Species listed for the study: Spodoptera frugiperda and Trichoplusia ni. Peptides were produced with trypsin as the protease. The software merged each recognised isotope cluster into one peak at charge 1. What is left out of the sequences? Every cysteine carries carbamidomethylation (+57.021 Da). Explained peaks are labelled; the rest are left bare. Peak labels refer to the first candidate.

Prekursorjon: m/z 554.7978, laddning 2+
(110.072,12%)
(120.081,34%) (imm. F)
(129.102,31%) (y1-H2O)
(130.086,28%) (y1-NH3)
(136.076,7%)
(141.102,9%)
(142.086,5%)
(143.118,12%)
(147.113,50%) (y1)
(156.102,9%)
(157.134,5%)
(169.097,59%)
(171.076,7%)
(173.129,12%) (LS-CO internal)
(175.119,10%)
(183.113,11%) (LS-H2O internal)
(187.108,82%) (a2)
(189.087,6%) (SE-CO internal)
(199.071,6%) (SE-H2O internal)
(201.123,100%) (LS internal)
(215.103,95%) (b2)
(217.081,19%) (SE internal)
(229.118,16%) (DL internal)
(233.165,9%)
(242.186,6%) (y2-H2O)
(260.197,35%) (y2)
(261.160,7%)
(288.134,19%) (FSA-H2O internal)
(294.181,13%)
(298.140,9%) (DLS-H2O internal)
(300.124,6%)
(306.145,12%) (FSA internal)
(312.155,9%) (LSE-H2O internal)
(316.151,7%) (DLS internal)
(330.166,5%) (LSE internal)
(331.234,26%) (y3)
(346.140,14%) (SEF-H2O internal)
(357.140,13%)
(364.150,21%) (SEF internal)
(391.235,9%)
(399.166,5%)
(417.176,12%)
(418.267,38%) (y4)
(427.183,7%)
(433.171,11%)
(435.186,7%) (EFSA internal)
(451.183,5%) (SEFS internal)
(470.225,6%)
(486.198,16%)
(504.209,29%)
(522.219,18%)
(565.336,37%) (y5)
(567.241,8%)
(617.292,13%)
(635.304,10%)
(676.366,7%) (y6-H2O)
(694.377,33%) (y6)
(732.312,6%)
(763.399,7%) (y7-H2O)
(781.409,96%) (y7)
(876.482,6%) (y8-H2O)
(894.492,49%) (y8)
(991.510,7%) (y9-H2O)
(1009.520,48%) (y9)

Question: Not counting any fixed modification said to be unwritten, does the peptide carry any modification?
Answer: No, none to report.

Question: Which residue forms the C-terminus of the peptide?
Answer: That is lysine (K).

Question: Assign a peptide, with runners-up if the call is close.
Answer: VDLSEFSAIK - confident, 99%

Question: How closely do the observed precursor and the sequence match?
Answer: The calculated value is m/z 554.7979, and the resulting error is -0.1 ppm.

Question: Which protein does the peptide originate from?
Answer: SFRICE_007334 (SFRICE_007334, A0A2H1VE41, Spodoptera frugiperda), residues 438 to 447.

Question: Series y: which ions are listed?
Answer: y1, y2, y3, y4, y5, y6, y7, y8 and y9.